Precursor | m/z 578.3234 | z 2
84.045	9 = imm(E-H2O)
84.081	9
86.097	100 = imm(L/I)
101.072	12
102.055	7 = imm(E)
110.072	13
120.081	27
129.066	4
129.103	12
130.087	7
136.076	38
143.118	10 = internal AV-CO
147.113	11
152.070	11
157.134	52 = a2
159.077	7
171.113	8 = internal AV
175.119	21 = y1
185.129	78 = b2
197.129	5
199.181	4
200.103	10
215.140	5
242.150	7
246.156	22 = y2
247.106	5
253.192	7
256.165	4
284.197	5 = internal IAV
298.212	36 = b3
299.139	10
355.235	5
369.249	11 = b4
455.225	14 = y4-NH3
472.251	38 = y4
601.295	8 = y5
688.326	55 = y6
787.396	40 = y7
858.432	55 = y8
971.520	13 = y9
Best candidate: ALIAVSEPEAR (confidence 99%)
PTMs: none
Precursor error: +2.3 ppm
Share of listed intensity explained: 73%
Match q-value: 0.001
Source protein: Piezo-type mechanosensitive ion channel component 1 (pezo-1, A0A061ACU2)
Residues: 1472-1482

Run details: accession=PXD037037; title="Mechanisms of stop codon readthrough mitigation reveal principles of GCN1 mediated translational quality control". Species listed for the study: Caenorhabditis elegans and Homo sapiens. Digestion of the proteins employed trypsin. Instrument: Q Exactive HF; fragmentation: HCD.